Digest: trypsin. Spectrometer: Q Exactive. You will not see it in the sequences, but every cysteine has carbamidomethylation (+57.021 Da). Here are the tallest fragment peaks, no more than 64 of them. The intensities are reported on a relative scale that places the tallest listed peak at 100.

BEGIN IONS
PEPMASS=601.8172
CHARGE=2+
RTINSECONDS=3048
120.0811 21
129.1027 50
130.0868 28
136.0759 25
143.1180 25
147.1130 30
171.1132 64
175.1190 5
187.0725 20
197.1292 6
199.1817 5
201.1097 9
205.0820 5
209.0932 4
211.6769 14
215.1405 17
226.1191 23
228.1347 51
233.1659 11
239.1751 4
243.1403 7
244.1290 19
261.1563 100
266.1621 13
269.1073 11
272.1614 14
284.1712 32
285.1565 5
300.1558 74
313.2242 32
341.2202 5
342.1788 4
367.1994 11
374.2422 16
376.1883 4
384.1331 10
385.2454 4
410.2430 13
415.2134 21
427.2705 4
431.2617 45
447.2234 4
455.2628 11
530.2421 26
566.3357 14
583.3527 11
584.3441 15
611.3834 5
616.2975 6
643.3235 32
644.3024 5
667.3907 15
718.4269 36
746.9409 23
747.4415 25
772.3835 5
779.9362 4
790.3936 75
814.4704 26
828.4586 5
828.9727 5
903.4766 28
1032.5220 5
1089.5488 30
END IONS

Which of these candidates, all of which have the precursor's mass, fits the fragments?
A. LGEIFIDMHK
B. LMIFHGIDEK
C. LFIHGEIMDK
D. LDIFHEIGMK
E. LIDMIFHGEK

(A)

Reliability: high, 99%
Annotated peaks: y6 at 790.3936 | b3 at 300.1558 | b2 at 171.1132 | y1-18 at 129.1027 | y2 at 284.1712 | y5 at 643.3235 | y1 at 147.1130 | y9 at 1089.5488 | y7 at 903.4766 | y1-17 at 130.0868 | y4 at 530.2421 | a2 at 143.1180 | imm(F) at 120.0811 | y3 at 415.2134 | IFI internal at 374.2422 | a3 at 272.1614 | y2-18 at 266.1621 | DMH internal at 384.1331 | y6-18 at 772.3835 | y8 at 1032.5220 | FID internal at 376.1883 | GEIF internal at 447.2234